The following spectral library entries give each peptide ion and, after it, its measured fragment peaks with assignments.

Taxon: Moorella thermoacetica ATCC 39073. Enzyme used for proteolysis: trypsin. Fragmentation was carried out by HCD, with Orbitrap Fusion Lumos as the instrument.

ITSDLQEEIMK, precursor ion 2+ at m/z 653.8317
- 142.123 : 20
- 147.113 : 17 y1
- 149.075 : 34
- 175.119 : 19
- 183.150 : 12
- 187.144 : 50 a2
- 197.129 : 12 b2-H2O
- 201.124 : 9
- 215.139 : 26 b2
- 243.080 : 23
- 260.107 : 100
- 278.154 : 15 y2
- 304.114 : 10 int. TSD
- 333.177 : 24
- 359.175 : 14
- 374.593 : 11
- 391.238 : 9 y3
- 444.208 : 10 int. SDLQ
- 462.220 : 20
- 520.282 : 11 y4
- 579.791 : 15
- 591.625 : 11
- 591.959 : 11
- 606.303 : 16
- 606.635 : 20
- 606.970 : 13
- 648.300 : 26
- 649.323 : 18 y5
- 702.293 : 13
- 749.348 : 56
- 760.354 : 10 y6-NH3
- 777.382 : 18 y6
- 848.417 : 30
- 890.465 : 19 y7
- 949.464 : 88
- 1005.493 : 14 y8
- 1048.533 : 95
- 1092.526 : 57 y9
- 1159.560 : 15
- 1193.573 : 26 y10
Match confidence: 99%